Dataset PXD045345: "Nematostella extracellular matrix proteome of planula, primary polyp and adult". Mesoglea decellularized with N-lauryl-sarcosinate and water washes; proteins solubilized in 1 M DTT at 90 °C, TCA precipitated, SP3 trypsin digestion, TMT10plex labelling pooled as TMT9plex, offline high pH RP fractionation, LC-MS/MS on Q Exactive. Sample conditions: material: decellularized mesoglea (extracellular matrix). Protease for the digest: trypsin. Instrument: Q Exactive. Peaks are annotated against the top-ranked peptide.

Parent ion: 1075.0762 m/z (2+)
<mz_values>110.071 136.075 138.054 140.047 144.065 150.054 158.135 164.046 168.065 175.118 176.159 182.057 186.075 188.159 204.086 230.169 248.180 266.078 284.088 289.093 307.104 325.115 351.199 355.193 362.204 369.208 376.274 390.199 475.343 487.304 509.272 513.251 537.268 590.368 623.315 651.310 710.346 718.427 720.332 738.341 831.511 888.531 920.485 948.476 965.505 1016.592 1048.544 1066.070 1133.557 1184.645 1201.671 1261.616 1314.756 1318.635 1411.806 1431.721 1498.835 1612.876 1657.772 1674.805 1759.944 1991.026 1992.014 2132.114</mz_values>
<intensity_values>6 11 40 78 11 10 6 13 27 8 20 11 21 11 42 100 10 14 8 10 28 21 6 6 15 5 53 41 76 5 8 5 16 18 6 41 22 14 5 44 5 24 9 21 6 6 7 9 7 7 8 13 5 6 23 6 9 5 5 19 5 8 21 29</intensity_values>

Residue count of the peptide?
Its length is 15 residues.

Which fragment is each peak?
376.274 = y1, 475.343 = y2, 590.368 = y3, 718.427 = y4, 831.511 = y5, 888.531 = y6, 1016.592 = y7, 1201.671 = y9, 1314.756 = y10, 1411.806 = y11, 1498.835 = y12, 1612.876 = y13, 1759.944 = y14, 390.199 = b1, 537.268 = b2, 651.310 = b3, 738.341 = b4, 948.476 = b6, 1133.557 = b8, 1261.616 = b9, 1318.635 = b10, 1431.721 = b11, 1674.805 = b13, 1184.645 = y9-NH3, 720.332 = b4-H2O, 1657.772 = b13-NH3, 362.204 = a1, 509.272 = a2, 623.315 = a3, 710.346 = a4, 920.485 = a6, 1066.070 = precursor-H2O++, 230.169 = intact tag

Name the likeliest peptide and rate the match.
1) [TMT6plex]-C[Carbamidomethyl]FNSPLQGQGLQDVK[TMT6plex] (0.99)